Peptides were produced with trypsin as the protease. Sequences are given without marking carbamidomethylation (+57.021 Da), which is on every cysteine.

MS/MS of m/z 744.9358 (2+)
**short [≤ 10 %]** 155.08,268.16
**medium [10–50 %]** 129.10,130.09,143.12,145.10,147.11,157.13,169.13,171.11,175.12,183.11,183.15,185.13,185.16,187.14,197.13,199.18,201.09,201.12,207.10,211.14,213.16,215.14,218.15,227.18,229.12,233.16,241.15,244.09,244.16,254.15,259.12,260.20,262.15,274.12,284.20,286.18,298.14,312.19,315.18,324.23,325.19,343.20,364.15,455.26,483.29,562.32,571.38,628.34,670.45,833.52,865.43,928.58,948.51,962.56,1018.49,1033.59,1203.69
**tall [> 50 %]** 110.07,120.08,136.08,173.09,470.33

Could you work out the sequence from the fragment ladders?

The precursor is at m/z 744.9358, its charge is 2+, and its neutral mass is 1487.857 Da.

y ladder, starting at 19.018 for water plus a proton, read from the C-terminus:
y1 147.11: +128.09 = K
y2 260.20: +113.09 = L/I
y4 470.33: +210.13 = a gap consistent with L/I + P
y5 571.38: +101.05 = T
y6 670.45: +99.07 = V
y7 833.52: +163.07 = Y
y8 962.56: +129.04 = E
y9 1033.59: +71.03 = A
y11 1203.69: +170.10 = a gap consistent with A + V, or G + L/I
Intact peptide (MH+) less the final y ion: 285.17 = a gap of unknown composition

b-ion ladder, read starting at the N-terminus, from a single proton (1.007):
b2 173.09: +172.08 = a gap consistent with A + T
b3 286.18: +113.09 = L/I
b4 343.20: +57.02 = G

Between the cleavages of b 343.20 and y 1033.59, by the precursor mass: 113.08 = L/I

These singly charged ions give only part of the sequence: [172.08 Da]LGLAEYVT[210.13 Da]LK. Each L may be isoleucine.

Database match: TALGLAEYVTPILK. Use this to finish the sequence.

Gap 172.08 -> TA (172.085)
Gap 210.13 -> PI (210.137)
Calculated mass 1487.860 Da; observed 1487.857 Da.

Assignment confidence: 0.99
Ion assignments: y4 at 470.33 | b2 at 173.09 | immonium Y at 136.08 | y1-H2O at 129.10 | a2 at 145.10 | y2 at 260.20 | y9 at 1033.59 | y1 at 147.11 | y5 at 571.38 | b4-H2O at 325.19 | y1-NH3 at 130.09 | b4 at 343.20 | y7 at 833.52 | y11 at 1203.69 | int(PIL) at 324.23 | y6 at 670.45 | int(TPI) at 312.19 | y8 at 962.56 | int(AEY) at 364.15 | int(LGL) at 284.20 | b3 at 286.18 | b2-H2O at 155.08 | b3-H2O at 268.16